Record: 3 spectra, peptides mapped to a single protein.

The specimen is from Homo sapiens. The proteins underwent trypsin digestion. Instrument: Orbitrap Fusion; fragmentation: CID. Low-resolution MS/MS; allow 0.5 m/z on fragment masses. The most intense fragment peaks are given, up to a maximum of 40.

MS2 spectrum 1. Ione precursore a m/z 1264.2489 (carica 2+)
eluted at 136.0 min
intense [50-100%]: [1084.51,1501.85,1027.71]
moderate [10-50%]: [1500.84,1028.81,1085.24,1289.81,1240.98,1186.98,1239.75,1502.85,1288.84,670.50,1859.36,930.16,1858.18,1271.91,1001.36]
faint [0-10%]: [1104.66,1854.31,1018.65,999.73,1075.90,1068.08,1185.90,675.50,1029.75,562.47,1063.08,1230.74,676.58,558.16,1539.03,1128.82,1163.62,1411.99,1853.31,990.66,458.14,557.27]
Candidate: (tmt)-MPVIK(tmt)PDIANWELSVK(tmt) (99%)
Peaks accounted for: 562.47 y3 | 675.50 y4 | 990.66 y6 | 1104.66 y7 | 1288.84 y9 | 1500.84 y11 | 1858.18 y12 | 1084.51 y15++ | 557.27 b3 | 670.50 b4 | 1027.71 b5 | 1239.75 b7 | 999.73 a5 | 1028.81 b5 13C | 1859.36 y12 13C

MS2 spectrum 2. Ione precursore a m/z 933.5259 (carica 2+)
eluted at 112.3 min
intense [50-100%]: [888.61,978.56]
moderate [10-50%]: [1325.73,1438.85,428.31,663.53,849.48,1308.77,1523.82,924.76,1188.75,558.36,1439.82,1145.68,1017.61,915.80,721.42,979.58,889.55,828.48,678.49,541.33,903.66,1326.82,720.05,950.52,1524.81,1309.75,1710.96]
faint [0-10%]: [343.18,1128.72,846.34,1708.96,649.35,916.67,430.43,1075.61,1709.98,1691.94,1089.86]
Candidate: (tmt)-LSQYQEPLHLPGVR (99%)
Peaks accounted for: 428.31 y4 | 678.49 y6 | 888.61 y8 | 1017.61 y9 | 1145.68 y10 | 1308.77 y11 | 1523.82 y13 | 343.18 b1 | 430.43 b2 | 558.36 b3 | 721.42 b4 | 849.48 b5 | 978.56 b6 | 1075.61 b7 | 1188.75 b8 | 1325.73 b9 | 663.53 b9++ | 1438.85 b10 | 720.05 b10++ | 1691.94 b13 | 1128.72 y10-NH3 | 950.52 a6 | 541.33 b3-NH3 or y5 | 924.76 precursor-H2O++ | 889.55 y8 13C | 979.58 b6 13C | 1309.75 y11 13C | 1326.82 b9 13C | 1439.82 b10 13C | 1524.81 y13 13C

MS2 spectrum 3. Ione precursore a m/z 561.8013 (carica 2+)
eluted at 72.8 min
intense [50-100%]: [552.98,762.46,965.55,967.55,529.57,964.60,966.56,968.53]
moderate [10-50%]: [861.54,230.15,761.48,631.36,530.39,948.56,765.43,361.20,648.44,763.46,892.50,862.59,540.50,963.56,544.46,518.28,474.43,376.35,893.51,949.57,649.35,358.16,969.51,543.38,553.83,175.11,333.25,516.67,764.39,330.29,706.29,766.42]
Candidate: (tmt)-QC(cam)LMVSR (98%)
Peaks accounted for: 175.11 y1 | 361.20 y3 | 765.43 y6 | 358.16 b1 | 518.28 b2 | 631.36 b3 | 762.46 b4 | 861.54 b5 | 948.56 b6 | 330.29 a1 | 552.98 precursor-H2O++ | 763.46 b4 13C | 766.42 y6 13C | 862.59 b5 13C | 949.57 b6 13C

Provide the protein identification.
Propionyl-CoA carboxylase alpha chain, mitochondrial (PCCA, P05165).

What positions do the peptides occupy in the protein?
QCLMVSR (43-49), LSQYQEPLHLPGVR (417-430), MPVIKPDIANWELSVK (549-564).

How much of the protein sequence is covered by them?
5% (37 of 728 residues).